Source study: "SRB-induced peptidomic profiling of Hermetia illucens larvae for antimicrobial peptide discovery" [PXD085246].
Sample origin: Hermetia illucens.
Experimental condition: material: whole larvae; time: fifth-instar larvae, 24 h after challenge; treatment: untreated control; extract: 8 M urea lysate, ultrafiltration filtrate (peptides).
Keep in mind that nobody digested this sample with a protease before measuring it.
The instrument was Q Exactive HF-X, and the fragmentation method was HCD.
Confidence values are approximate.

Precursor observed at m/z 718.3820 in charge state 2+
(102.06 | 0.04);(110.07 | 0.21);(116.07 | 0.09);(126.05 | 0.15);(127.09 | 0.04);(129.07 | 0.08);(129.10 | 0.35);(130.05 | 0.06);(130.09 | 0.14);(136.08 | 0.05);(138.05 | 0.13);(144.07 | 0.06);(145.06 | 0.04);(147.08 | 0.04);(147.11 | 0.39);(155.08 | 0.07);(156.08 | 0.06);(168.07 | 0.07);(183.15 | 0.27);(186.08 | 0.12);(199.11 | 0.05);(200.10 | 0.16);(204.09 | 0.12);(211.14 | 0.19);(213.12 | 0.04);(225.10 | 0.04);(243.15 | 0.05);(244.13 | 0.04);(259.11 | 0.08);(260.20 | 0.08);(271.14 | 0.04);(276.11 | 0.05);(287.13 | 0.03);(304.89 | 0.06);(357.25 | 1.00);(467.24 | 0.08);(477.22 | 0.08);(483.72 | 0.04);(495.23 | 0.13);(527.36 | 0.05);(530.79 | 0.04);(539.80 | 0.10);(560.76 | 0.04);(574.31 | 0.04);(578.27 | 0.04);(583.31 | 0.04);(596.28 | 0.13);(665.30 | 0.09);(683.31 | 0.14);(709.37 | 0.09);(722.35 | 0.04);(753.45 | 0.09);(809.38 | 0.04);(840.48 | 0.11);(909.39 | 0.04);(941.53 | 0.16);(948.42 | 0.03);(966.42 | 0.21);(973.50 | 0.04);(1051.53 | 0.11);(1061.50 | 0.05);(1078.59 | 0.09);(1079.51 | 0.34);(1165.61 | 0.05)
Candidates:
1. AGAASHTSPEGIPIK [high]
Modified residues: none
Molecular formula: C62H102N18O21
Precursor mass error: +1.9 ppm
Matched intensity: 76%
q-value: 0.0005
Residues whose order the peaks leave open: A1-G2, P9-E10
Peak assignments: 357.25 y3; 147.11 y1; 129.10 y1-H2O; 1079.51 b12; 183.15 internal IP-CO; 110.07 imm. H; 966.42 b11; 211.14 internal IP; 200.10 b3; 941.53 y9; 683.31 b8; 130.09 y1-NH3; 495.23 b6; 596.28 b7; 840.48 y8; 539.80 y10^2; 665.30 b8-H2O; 709.37 precursor-H2O^2; 1078.59 y10; 753.45 y7; 467.24 a6; 129.07 b2; 477.22 b6-H2O; 260.20 y2; 1165.61 y11; 527.36 y5; 243.15 a4; 1061.50 b12-H2O; 574.31 y11-H2O^2; 530.79 y10-H2O^2; 102.06 imm. E; 225.10 internal SH; 578.27 b7-H2O; 583.31 y11^2; 483.72 b11^2; 271.14 b4; 948.42 b11-H2O; 287.13 internal GAAS